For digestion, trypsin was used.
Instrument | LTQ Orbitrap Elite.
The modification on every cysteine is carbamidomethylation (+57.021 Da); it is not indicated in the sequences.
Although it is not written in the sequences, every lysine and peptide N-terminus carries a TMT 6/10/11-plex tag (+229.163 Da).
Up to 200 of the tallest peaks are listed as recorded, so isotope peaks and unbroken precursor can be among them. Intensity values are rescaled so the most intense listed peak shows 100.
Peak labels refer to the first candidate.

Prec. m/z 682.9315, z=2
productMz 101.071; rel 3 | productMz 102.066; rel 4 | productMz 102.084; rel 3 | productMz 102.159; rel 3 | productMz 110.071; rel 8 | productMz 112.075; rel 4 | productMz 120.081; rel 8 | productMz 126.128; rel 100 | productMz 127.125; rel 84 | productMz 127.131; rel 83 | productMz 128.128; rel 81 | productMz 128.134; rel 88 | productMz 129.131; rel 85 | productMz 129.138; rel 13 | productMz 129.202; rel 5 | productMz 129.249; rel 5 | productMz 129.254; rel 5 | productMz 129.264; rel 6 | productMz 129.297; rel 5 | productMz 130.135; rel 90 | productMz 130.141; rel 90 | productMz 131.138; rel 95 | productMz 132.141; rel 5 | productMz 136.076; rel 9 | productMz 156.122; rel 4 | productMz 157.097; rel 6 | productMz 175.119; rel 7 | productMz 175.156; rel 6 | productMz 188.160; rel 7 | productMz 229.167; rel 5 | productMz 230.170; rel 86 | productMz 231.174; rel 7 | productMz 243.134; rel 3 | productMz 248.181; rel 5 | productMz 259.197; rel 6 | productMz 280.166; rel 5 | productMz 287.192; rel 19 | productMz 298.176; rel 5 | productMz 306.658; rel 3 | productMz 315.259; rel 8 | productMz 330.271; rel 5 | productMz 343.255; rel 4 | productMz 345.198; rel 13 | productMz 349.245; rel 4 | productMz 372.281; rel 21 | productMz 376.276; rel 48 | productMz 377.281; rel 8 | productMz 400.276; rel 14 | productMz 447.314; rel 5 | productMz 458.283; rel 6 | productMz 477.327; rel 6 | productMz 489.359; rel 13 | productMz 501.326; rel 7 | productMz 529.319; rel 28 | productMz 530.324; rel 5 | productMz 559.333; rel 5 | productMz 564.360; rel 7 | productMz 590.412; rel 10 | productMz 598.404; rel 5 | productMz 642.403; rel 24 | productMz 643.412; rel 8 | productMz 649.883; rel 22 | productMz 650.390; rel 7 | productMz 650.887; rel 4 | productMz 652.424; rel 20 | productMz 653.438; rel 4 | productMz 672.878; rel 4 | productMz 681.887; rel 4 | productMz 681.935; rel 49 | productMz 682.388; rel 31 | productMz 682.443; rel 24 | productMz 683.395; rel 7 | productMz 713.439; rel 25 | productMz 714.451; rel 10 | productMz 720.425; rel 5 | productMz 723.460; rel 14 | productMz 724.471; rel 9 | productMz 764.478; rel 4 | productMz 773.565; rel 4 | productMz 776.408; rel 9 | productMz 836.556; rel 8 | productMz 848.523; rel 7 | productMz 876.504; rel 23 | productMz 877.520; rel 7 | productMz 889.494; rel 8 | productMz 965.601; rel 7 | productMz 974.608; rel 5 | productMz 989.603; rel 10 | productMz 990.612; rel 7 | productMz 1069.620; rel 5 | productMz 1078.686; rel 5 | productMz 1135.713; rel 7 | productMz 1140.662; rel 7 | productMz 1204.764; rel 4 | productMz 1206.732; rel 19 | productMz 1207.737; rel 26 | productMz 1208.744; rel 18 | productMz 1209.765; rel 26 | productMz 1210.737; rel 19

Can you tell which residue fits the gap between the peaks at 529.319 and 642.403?
A residue mass of 113.084, that of leucine or isoleucine (L/I), matches the observed gap of 113.084.

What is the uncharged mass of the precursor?
1363.848 Da = 2 × (m/z − 1.00728).

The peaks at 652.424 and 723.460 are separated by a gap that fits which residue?
For a gap of 71.036, the match is alanine (A), with residue mass 71.037.

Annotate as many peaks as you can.
ion	m/z
tag reporter	126.128
tag reporter	127.125
tag reporter	127.131
tag reporter	128.128
tag reporter	128.134
tag reporter	129.131
tag reporter	129.138
tag reporter	130.135
tag reporter	130.141
tag reporter	131.138
tag reporter isotope	132.141
immonium Y	136.076
cleaved tag	230.170
cleaved tag isotope	231.174
a1	259.197
b1	287.192
a2	372.281
y1	376.276
y1 isotope	377.281
b2	400.276
y2	489.359
a3	501.326
b3	529.319
b3 isotope	530.324
b4	642.403
b4 isotope	643.412
y3	652.424
b5	713.439
y4	723.460
b6	876.504

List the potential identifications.
GIELAYLK 99%

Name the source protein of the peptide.
Deoxyguanosine kinase (Dguok, D3ZDE4), residues 269 to 276.

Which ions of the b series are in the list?
b1, b2, b3, b4, b5 and b6.

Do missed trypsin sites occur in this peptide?
None present.